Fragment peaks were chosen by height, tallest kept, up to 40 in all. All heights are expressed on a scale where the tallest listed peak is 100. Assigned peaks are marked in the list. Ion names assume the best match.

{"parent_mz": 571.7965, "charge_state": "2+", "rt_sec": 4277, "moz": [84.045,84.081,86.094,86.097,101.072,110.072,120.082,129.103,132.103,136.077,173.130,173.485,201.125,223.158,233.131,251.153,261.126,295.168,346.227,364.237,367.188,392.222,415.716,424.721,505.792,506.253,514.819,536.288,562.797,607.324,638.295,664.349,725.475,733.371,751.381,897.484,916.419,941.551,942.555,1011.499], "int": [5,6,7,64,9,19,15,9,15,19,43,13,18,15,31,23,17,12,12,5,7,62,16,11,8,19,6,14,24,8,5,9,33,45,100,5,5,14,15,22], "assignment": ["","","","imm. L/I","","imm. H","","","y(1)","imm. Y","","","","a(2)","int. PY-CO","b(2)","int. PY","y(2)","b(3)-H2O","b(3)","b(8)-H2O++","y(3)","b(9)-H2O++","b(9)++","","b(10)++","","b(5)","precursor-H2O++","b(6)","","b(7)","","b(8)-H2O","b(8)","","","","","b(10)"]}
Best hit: HILGDAGSPYL (prob. 0.50) / HLLGDAGSPYL (prob. 0.50)
Precursor neutral mass: 1141.578 Da

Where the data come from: The biological material was derived from Homo sapiens. Sample details: run type: fraction series; strain: SK-N-MC expressing HLA-A*02:01; material: cells; health: Ewing sarcoma; treatment: interferon gamma; dose: 100 IU/mL; time: 24 h; extract: HLA class I peptides (bb7.2 immunoprecipitation); fraction: 2. The peptides under study were measured in the absence of a protease digestion step. Mass spectrometer Orbitrap Fusion, fragmentation HCD.